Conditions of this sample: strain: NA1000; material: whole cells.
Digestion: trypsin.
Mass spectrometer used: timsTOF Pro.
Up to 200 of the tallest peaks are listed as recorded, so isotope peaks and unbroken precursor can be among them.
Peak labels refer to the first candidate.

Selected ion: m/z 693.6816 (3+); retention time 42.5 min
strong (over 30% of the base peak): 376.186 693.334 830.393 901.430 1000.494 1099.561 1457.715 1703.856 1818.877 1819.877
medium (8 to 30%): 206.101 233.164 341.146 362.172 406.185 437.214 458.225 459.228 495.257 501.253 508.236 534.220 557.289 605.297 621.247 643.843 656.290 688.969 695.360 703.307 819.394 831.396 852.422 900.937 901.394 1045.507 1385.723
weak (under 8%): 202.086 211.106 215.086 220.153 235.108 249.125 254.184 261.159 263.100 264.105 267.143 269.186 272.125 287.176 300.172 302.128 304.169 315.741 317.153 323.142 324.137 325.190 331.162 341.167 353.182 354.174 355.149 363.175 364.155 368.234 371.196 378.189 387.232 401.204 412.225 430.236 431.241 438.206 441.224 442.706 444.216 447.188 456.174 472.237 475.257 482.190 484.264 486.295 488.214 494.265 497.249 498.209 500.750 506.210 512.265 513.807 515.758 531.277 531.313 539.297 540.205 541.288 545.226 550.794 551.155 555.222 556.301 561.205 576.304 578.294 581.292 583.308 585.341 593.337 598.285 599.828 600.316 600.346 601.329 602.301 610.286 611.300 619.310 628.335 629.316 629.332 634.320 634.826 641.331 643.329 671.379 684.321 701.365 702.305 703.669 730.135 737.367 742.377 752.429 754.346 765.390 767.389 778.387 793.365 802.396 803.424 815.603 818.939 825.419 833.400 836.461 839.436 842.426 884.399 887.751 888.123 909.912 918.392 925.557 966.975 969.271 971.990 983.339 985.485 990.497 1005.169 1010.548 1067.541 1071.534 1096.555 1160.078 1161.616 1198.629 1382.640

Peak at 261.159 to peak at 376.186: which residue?
The spacing of 115.027 matches aspartate (D), whose residue mass is 115.027.

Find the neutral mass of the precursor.
2078.023 Da, from (m/z − 1.00728) × 3.

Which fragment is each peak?
ion	m/z
y3 +FDR	437.21
y7	830.39
y8 +A	901.43
y9 +V	1000.49
y9++	500.75
y10 +V	1099.56
y11 +V	1198.63
y11++	599.83
y12++ +S	643.33
y14 +GD	1457.72
y16 +FV	1703.86
y16++	852.42
y17 +D	1818.88
b2 +FL	261.16
b3 +D	376.19
y8-NH3	884.40
y8-NH3++	442.71
y10-H2O++	541.29
y12-H2O++	634.32
y17-H2O++	900.94
b14-NH3++	742.38
a2	233.16
internal VGD	272.13
internal DFV	362.17
internal DSVV	401.20
internal LDFV	475.26
y12-H2O++ isotope	634.83
y7 isotope	831.40
y17 isotope	1819.88

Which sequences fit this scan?
  FLDFVGDSVVVAHNAAFDR (99%)

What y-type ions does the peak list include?
y3, y7, y8, y9, y10, y11, y12, y14, y16 and y17.

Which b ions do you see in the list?
b2 and b3.